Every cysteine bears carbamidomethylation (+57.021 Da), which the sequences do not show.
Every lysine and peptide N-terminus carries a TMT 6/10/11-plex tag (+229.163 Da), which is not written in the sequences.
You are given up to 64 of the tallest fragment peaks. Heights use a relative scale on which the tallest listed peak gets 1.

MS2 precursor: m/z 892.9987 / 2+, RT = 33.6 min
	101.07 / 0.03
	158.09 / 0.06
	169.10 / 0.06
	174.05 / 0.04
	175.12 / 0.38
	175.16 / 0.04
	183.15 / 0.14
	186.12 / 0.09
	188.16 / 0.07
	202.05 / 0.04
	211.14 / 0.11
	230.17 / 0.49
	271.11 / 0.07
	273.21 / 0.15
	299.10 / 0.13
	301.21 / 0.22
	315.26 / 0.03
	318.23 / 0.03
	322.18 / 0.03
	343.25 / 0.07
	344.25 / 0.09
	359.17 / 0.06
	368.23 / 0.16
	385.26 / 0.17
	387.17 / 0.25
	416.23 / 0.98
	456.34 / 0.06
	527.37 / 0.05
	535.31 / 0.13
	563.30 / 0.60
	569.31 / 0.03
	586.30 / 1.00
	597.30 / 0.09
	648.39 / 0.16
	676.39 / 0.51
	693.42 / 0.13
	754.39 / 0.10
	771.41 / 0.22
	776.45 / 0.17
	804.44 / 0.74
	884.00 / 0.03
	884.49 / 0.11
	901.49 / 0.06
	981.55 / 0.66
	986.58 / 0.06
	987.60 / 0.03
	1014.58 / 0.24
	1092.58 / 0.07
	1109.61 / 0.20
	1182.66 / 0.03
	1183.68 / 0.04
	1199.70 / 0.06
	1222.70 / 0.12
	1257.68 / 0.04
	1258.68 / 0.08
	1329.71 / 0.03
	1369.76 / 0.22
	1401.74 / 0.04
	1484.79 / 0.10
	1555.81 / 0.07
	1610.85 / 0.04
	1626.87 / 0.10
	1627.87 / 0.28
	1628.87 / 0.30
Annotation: 175.12 y_1; 385.26 y_3; 771.41 y_6; 981.55 y_8; 1109.61 y_9; 1222.70 y_10; 1369.76 y_11; 1484.79 y_12; 301.21 b_1; 416.23 b_2; 563.30 b_3; 676.39 b_4; 804.44 b_5; 901.49 b_6; 1014.58 b_7; 1182.66 b_9; 158.09 y_1-17; 368.23 y_3-17; 586.30 y_4-17; 754.39 y_6-17; 1092.58 y_9-17; 273.21 a_1; 535.31 a_3; 648.39 a_4; 776.45 a_5; 884.00 precursor-18(2+); 169.10 internal-PA; 183.15 internal-PL-28; 211.14 internal-PL; 387.17 internal-PAW[+31.9898]; 597.30 internal-PLPAW[+31.9898]; 101.07 imm. Q; 230.17 intact tag; 1183.68 b_9 M+1
Interpretation: ADFLQPLPAW[+31.9898]PIR
Conf.: 90%
Elemental formula: C82[13C]4H130N19[15N]O21
Calculated monoisotopic mass: 1783.9824 Da
Share of listed intensity explained: 79%
Bond coverage: 10 of 12
Protein: Lysosomal Pro-X carboxypeptidase (PRCP, A0A1D5PVG8)
Species: Gallus gallus
Precursor neutral mass: 1783.983 Da
Residues whose order the peaks leave open: P8-A9, P11-I12

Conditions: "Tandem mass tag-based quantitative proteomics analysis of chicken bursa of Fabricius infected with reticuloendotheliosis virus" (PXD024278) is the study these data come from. The analysed material came from Gallus gallus. Experimental condition: strain: specific-pathogen-free chicken; material: bursa of Fabricius; fraction: 5. The peptides result from digestion with trypsin. Fragmentation by HCD; spectra measured on Q Exactive Plus.